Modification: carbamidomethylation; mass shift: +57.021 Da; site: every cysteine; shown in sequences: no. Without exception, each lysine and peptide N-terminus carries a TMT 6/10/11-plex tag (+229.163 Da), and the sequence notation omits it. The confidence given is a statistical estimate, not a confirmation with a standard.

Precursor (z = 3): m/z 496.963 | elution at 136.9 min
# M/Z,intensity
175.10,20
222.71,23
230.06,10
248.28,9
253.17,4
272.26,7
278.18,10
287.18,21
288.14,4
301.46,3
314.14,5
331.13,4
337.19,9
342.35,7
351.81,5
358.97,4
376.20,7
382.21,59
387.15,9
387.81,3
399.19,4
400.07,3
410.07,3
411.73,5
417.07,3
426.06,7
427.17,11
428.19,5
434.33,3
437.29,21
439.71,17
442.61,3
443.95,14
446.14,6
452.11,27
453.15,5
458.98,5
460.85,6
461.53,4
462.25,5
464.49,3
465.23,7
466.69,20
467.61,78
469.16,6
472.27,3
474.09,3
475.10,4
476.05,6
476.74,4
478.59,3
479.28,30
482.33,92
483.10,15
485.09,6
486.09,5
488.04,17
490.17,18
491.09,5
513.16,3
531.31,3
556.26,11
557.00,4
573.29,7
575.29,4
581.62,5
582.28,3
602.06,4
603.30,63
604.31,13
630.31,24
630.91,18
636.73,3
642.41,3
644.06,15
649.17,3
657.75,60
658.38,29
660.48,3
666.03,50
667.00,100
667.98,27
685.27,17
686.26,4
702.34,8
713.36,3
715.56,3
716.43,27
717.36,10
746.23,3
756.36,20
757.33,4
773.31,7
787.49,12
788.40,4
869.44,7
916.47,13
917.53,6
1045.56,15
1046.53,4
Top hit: PYILAEELRR
Assignment confidence: near certain
Chemical formula: C65[13C]4H114N17[15N]O18
Theoretical neutral mass: 1487.8663 Da
Intensity explained: 32%
Bonds covered: 8 of 9
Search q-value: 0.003
Ion assignments: y1 175.10, y3^2+ 222.71, y4^2+ 287.18, y2 331.13, y5^2+ 351.81, y6^2+ 387.15, y3-17 427.17, y7^2+ 443.95, a2 462.25, b2-18 472.27, b2 490.17, b2 13C 491.09, y4-17 556.26, y4 573.29, a3 575.29, b3 603.30, b3 13C 604.31, b9^2+ 657.75, y5 702.34, b4 716.43, b4 13C 717.36, y6-17 756.36, y6-17 13C 757.33, y6 773.31, b5 787.49, b5 13C 788.40, b6 916.47, b6 13C 917.53, b7 1045.56, b7 13C 1046.53

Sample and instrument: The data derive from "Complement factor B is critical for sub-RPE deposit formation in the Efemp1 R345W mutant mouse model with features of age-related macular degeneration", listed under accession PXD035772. The sample was obtained from Mus musculus. Proteins were cut into peptides with trypsin. Instrument and fragmentation method: Orbitrap Fusion Lumos, CID. Expect fragment mass errors of up to 0.5 m/z.